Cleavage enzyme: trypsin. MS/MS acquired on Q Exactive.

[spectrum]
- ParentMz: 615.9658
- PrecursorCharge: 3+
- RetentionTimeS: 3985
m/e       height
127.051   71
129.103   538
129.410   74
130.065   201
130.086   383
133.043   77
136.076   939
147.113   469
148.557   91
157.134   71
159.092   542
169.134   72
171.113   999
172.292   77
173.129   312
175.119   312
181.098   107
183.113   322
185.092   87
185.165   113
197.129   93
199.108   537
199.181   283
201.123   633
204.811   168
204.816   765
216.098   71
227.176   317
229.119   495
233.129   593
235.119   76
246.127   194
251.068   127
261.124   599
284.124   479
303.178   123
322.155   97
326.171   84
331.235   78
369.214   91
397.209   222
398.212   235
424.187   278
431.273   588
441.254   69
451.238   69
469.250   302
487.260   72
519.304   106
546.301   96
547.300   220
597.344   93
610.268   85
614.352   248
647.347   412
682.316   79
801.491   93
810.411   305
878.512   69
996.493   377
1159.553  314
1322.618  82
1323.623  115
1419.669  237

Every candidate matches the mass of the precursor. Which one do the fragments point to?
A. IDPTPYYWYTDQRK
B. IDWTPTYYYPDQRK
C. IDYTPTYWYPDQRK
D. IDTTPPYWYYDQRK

Chosen: A (IDPTPYYWYTDQRK).

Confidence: 99%
Ion assignments: 136.076 immonium Y, 201.123 a_2, 431.273 y_3, 159.092 immonium W, 129.103 y_1-H2O, 229.119 b_2, 147.113 y_1, 647.347 y_5, 130.086 y_1-NH3, 996.493 y_7, 1159.553 y_8, 810.411 y_6, 424.187 internal-PYY, 1419.669 y_10, 1323.623 y_9 M+1, 546.301 y_4, 610.268 internal-PYYW, 326.171 b_3, 1322.618 y_9